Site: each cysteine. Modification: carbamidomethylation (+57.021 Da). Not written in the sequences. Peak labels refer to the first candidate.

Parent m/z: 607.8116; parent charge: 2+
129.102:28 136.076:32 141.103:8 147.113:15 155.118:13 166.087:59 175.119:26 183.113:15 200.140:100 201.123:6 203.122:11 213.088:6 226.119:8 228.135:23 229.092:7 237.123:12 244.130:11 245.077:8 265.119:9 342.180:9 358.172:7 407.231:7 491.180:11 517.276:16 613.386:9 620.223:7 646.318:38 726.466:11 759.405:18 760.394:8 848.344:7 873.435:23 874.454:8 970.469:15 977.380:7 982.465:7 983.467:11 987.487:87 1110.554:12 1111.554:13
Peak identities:
- 175.119: y1 +R
- 517.276: y4 +NLD
- 646.318: y5 +E
- 759.405: y6 +I
- 873.435: y7 +N
- 987.487: y8 +N
- 228.135: b2 +NI
- 342.180: b3 +N
- 970.469: y8-NH3
- 200.140: a2
- 229.092: internal-NN
Match: NINNIENLDR
Estimated probability: 99%
Competing matches: nothing close
Chemical formula: C49H83N17O19
Theoretical neutral mass: 1213.6051 Da
Mass error: +2.9 ppm
Matched intensity: 50%
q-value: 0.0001

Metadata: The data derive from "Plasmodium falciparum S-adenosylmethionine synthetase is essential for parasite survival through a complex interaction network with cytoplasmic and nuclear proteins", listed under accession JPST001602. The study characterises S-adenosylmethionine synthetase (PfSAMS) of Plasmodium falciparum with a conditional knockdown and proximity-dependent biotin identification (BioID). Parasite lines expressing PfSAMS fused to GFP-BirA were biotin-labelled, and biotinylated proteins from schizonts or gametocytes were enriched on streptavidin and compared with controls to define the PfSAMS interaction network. Experimental condition: organism: Plasmodium falciparum; strain: NF54; extract: streptavidin pull-down of biotinylated proteins; method: nanoLC-MS/MS Orbitrap Exploris 480 DDA positive mode. The sample was digested using trypsin. Tandem mass spectra were obtained by HCD.